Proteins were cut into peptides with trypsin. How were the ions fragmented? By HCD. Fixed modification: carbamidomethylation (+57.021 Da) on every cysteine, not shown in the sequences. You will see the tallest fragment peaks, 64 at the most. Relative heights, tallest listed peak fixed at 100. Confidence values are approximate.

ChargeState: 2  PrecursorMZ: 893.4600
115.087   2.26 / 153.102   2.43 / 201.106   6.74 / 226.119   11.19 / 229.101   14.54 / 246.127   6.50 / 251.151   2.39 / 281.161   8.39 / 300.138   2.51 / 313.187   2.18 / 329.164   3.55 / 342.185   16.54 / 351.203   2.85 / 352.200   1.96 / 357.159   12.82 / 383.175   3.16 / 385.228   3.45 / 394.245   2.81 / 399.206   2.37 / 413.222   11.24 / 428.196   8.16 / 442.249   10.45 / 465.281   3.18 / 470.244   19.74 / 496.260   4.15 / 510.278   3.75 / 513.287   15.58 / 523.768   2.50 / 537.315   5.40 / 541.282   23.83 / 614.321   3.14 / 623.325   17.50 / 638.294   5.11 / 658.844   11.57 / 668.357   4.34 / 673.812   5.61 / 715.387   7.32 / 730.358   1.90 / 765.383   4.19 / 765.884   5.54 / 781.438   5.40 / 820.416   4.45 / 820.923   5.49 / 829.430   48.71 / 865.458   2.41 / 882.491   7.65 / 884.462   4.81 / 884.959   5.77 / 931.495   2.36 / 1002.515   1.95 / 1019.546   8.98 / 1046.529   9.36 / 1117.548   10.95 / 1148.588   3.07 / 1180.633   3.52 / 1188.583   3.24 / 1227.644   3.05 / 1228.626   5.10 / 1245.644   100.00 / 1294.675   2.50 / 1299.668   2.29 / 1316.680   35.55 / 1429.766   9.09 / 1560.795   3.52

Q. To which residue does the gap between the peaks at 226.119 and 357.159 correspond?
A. The residue matching the gap of 131.040 is methionine (M), residue mass 131.040.

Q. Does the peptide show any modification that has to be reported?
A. No reportable modification.

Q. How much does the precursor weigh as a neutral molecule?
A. 1784.905 Da, calculated as (m/z − 1.00728) × 2.

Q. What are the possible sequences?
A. GAPMLAPEHTLMSFRK
ID confidence: almost certain, 99%
Competing matches: -

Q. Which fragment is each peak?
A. 201.106 is int PM-CO; 226.119 is b3; 229.101 is int PM; 300.138 is int APM; 329.164 is a4; 342.185 is int PML; 352.200 is int HTL; 357.159 is b4; 413.222 is int APML; 442.249 is a5; 470.244 is b5; 510.278 is y8²⁺; 513.287 is a6; 537.315 is y4; 541.282 is b6; 614.321 is y10-H2O²⁺; 623.325 is y10²⁺; 658.844 is y11²⁺; 668.357 is y5; 715.387 is y12²⁺; 781.438 is y6; 820.416 is b15²⁺; 820.923 is y14-NH3²⁺; 829.430 is y14²⁺; 865.458 is y7-NH3; 882.491 is y7; 884.462 is precursor-H2O²⁺; 884.959 is precursor-H2O²⁺ M+1; 1002.515 is y8-NH3; 1019.546 is y8; 1148.588 is y9; 1228.626 is y10-NH3; 1245.644 is y10; 1316.680 is y11; 1429.766 is y12; 1560.795 is y13

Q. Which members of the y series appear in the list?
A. y4, y5, y6, y7, y8, y9, y10, y11, y12, y13 and y14.

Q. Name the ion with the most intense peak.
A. Peak at m/z 1245.644, assigned y10: the last 10 residues (PEHTLMSFRK), charge 1+.

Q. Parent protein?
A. Glycerophosphodiester phosphodiesterase domain-containing protein 5 (GDPD5, Q8WTR4), residues 235 to 250.